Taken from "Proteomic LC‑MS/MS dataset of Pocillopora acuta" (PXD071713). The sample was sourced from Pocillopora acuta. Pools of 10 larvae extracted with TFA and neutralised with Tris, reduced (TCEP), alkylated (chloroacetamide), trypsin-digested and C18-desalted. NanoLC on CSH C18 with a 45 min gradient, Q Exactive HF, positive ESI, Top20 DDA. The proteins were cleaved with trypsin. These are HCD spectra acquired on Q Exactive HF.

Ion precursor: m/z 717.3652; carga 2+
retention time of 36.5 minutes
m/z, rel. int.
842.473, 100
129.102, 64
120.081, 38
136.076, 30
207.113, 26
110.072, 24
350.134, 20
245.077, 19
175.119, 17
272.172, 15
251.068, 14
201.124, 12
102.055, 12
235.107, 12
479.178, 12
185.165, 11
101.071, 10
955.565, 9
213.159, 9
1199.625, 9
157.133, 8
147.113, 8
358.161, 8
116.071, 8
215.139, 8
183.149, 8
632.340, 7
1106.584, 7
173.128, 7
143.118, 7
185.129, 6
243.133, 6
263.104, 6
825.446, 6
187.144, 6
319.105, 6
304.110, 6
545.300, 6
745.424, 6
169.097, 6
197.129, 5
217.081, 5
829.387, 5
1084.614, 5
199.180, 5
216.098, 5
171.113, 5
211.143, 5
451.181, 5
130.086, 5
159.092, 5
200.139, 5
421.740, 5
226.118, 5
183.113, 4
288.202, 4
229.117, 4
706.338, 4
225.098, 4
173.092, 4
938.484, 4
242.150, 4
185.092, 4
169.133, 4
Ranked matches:
1. SFDELPLSEQLR [99%]
Modified residues: none; Elemental formula: C63H100N16O22; Precursor error: -2.8 ppm; Matched intensity: 45%; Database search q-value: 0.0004; Neutral mass: 1432.716 Da
Peak assignments: imm(Q) 101.071, imm(E) 102.055, imm(F) 120.081, y1 175.119, a2 207.113, b2 235.107, y2 288.202, b3 350.134, int(DEL) 358.161, y7++ 421.740, a4 451.181, b4 479.178, y4 545.300, y5 632.340, y6 745.424, y7-NH3 825.446, y7 842.473, y8 955.565, y9 1084.614, y10 1199.625